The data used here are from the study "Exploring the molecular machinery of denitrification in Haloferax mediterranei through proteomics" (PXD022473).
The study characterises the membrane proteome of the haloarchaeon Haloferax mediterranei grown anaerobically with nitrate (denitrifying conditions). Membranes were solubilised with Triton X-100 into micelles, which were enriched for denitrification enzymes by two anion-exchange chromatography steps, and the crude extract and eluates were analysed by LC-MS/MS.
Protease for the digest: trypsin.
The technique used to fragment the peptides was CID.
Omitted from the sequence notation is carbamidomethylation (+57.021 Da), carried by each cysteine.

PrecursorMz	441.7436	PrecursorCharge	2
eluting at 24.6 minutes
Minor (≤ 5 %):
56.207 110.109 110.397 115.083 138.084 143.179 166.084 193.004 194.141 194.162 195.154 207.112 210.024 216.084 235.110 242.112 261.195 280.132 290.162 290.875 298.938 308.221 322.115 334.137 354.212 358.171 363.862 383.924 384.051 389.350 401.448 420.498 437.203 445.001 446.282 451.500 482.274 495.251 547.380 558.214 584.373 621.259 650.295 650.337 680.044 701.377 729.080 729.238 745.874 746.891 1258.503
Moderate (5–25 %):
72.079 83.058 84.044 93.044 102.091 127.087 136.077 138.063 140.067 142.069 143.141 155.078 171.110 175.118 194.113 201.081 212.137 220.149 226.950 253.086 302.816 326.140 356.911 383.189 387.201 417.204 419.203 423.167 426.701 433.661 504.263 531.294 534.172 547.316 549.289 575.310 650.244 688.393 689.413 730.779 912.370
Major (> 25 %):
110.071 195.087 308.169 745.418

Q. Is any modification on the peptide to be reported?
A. Negative.

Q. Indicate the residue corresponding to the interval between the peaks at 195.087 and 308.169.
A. The peaks are 113.082 apart, matching leucine or isoleucine (L/I) with residue mass 113.084.

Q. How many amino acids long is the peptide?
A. A total of 8 residues.

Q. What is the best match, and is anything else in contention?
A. HGLEGLTR - probable

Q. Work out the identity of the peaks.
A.
m/z 84.044: E-H2O immonium
m/z 110.071: H immonium
m/z 175.118: y1
m/z 195.087: b2
m/z 290.162: b3-H2O
m/z 308.169: b3
m/z 419.203: b4-H2O
m/z 575.310: y5
m/z 688.393: y6
m/z 745.418: y7

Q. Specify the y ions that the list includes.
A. y1, y5, y6 and y7.

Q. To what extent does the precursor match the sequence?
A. The m/z calculates to 441.7432, so the error is +0.8 ppm.

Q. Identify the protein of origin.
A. D-beta-hydroxybutyrate dehydrogenase (bdhA, I3RBG9), residues 186 to 193.